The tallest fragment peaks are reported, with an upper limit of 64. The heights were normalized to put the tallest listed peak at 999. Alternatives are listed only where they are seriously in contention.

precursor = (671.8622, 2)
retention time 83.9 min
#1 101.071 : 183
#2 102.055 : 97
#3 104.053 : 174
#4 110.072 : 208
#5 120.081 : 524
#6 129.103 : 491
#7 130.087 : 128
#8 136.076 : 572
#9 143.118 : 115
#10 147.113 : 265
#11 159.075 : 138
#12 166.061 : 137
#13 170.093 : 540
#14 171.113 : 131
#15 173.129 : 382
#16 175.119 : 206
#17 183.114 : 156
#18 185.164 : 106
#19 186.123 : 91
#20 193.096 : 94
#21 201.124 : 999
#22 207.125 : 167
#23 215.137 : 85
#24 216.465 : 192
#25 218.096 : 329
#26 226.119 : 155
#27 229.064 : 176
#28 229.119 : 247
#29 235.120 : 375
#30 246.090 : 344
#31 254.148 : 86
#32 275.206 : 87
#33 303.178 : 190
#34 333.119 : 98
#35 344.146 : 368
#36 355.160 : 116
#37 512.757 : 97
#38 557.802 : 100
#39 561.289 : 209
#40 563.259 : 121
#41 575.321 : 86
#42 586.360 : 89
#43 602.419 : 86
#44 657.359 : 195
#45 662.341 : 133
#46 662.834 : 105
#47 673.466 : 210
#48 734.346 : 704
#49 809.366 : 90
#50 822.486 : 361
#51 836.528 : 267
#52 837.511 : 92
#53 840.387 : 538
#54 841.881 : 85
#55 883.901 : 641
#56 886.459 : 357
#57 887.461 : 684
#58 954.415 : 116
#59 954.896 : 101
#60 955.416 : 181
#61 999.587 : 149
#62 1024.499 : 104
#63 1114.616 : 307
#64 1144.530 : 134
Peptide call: DLDYYATLLKK
Confidence in the match: 90%
Precursor mass error: -6.1 ppm | Intensity explained: 28% | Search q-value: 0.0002 | From protein: AP-1 complex subunit beta-1 (Ap1b1, O35643) | Location: 273-283 | Species: Mus musculus | Precursor neutral mass: 1341.710 Da
Peak assignments: 201.124 = a2, 136.076 = imm Y, 129.103 = y1-H2O, 344.146 = b3, 1114.616 = y9, 836.528 = y7, 147.113 = y1, 229.119 = b2, 673.466 = y6, 999.587 = y8, 130.087 = y1-NH3, 557.802 = y9++, 275.206 = y2, 602.419 = y5

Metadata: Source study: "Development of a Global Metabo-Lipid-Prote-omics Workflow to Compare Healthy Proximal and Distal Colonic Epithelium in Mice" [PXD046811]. Taxonomy: Mus musculus. Conditions of this sample: genotype: wild type; health: healthy. Enzymatic digestion was performed using trypsin. The instrument was Q Exactive HF-X, and the fragmentation method was HCD.